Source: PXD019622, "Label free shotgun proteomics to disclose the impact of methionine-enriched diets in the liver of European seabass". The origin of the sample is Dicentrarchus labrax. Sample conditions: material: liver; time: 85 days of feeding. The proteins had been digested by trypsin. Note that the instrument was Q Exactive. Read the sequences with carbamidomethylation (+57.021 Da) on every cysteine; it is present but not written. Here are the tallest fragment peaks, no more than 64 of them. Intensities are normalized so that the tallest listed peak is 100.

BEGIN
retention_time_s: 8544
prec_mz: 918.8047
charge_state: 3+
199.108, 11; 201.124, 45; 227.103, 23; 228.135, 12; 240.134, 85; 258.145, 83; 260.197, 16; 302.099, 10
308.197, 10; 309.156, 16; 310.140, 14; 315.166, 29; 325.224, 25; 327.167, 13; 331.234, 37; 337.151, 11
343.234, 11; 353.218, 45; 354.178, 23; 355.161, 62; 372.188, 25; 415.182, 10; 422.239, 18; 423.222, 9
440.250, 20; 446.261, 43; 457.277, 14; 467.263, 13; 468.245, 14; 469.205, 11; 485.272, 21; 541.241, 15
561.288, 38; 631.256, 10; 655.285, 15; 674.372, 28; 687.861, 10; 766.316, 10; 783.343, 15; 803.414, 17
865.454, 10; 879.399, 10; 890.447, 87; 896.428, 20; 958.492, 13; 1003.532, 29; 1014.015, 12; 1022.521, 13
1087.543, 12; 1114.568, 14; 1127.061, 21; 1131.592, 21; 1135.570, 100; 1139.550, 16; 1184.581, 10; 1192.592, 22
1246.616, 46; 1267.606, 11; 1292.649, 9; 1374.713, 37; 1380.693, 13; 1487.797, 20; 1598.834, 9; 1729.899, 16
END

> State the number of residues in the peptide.
The peptide is 24 residues long.

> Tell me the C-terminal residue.
Lysine, written K.

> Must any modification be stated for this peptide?
None.

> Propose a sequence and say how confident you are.
GISLNPEQWNQLKDQISEIDDAIK - 99%

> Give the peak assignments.
y2 at 260.197; y3 at 331.234; y4 at 446.261; y5 at 561.288; y6 at 674.372; y7 at 803.414; y8 at 890.447; y9 at 1003.532; y10 at 1131.592; y11 at 1246.616; y12 at 1374.713; y12²⁺ at 687.861; y13 at 1487.797; y15 at 1729.899; y15²⁺ at 865.454; y16²⁺ at 958.492; y17²⁺ at 1022.521; y19²⁺ at 1135.570; y20²⁺ at 1192.592; y22²⁺ at 1292.649; b3 at 258.145; b5 at 485.272; b10 at 1139.550; b11 at 1267.606; b12 at 1380.693; y10-NH3 at 1114.568; y14-NH3 at 1598.834; y17-NH3²⁺ at 1014.015; y19-NH3²⁺ at 1127.061; b3-H2O at 240.134; b4-H2O at 353.218; b5-H2O at 467.263; b5-NH3 at 468.245; a5 at 457.277; int(PE-CO) at 199.108; int(IS) at 201.124; int(PE) at 227.103; int(LN) at 228.135; int(DDA) at 302.099; int(SLN) at 315.166; int(PEQ-H2O) at 337.151; int(PEQ) at 355.161; int(KDQ) at 372.188; int(IDDA) at 415.182; int(NPEQ) at 469.205; int(PEQW) at 541.241; int(PEQWN) at 655.285; int(PEQWNQ) at 783.343